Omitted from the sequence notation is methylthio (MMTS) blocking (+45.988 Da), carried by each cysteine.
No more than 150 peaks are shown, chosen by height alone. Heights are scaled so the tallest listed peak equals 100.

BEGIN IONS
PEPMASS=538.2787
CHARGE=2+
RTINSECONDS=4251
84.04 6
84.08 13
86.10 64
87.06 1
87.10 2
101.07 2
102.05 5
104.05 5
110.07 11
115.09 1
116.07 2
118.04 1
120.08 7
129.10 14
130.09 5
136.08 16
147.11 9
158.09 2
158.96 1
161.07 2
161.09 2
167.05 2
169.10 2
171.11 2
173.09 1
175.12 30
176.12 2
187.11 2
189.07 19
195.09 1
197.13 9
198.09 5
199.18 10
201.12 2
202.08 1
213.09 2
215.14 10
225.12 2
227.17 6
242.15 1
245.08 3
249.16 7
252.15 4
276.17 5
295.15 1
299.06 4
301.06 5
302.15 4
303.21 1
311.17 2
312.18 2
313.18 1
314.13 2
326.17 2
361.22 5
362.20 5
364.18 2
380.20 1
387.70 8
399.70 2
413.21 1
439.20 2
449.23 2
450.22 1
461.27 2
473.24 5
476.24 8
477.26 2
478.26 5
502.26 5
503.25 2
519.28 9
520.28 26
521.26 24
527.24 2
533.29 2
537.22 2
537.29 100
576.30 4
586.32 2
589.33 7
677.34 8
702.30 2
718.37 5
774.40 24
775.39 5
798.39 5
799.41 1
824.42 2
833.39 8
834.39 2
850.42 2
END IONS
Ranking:
1. MGLPTDVNTK: 0.99
Mods: none
Formula: C45H78N12O16S
Precursor error: +4.6 ppm
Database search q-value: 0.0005
Order not fixed by the main ion series: M1-G2, N8-T9
Fragment matches: immonium L/I (86.10), y7 (774.40), b2 (189.07), y1-H2O (129.10), immonium K-NH3 (84.08), y1 (147.11), y6 (677.34), y7^2 (387.70), y7 isotope (775.39), immonium M (104.05), y1-NH3 (130.09), y3 (362.20), b3 (302.15), y5 (576.30), y4 (461.27), int. PTD (314.13), immonium L/I isotope (87.10), int. PTDVN (527.24), a2 (161.07), immonium N (87.06)

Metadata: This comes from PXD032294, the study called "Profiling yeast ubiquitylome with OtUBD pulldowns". Organism: Saccharomyces cerevisiae. The sample: material: whole cell lysate, affinity pulldown eluate; medium: YPD; time: mid-exponential phase. For digestion, trypsin was used. MS instrument: Q Exactive.